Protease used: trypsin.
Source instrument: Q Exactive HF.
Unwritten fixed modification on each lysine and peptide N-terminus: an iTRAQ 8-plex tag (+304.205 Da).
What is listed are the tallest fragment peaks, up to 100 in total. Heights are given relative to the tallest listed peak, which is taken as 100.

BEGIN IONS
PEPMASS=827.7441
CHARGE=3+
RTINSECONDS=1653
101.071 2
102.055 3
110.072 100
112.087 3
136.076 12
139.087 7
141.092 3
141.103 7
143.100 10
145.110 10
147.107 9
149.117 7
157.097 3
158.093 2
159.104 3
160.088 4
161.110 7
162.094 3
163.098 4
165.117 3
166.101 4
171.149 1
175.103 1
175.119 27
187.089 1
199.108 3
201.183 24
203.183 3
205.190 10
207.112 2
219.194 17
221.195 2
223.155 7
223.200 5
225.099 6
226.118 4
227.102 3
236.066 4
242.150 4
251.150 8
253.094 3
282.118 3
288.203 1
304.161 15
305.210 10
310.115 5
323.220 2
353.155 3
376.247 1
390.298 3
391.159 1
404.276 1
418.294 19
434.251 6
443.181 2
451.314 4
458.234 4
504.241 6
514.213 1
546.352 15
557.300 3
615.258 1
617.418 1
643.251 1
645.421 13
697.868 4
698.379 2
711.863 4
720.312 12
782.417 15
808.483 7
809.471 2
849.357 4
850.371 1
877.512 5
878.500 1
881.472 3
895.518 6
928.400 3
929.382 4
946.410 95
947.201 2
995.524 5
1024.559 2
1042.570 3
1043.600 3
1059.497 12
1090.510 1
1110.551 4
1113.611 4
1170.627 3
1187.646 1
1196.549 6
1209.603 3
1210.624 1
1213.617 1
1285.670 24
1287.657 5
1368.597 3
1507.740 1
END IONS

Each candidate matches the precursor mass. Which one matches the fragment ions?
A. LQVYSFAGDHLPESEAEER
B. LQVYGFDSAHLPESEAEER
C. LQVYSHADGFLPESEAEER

Option A, LQVYSFAGDHLPESEAEER. Count the b and y ions that match: 20 for A, 15 for B and 14 for C.

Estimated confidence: 0.99
Explained peaks: imm(H) = 110.072, y8 = 946.410, y1 = 175.119, b9 = 1285.670, b1 = 418.294, y2 = 304.161, b2 = 546.352, b3 = 645.421, y9 = 1059.497, imm(Y) = 136.076, y6 = 720.312, tag ion = 305.210, internal HL = 251.150, b4 = 808.483, internal HL-28 = 223.155, y4 = 504.241, y10 = 1196.549, b5 = 895.518, internal DH-28 = 225.099, b5-18 = 877.512, internal GDH = 310.115, b7 = 1113.611, b10^2 = 711.863, y7 = 849.357, y8-17 = 929.382, b6 = 1042.570, internal PE = 227.102, a1 = 390.298, b8 = 1170.627, imm(R-17) = 112.087, y8-18 = 928.400, y12 = 1368.597, b13^2 = 881.472, internal PE-28 = 199.108, imm(E) = 102.055, internal DH = 253.094, imm(Q) = 101.071, y1-17 = 158.093, b6-18 = 1024.559, internal PESEA = 514.213, internal PESEAE = 643.251, a3 = 617.418, b5-17 = 878.500, internal FAGD = 391.159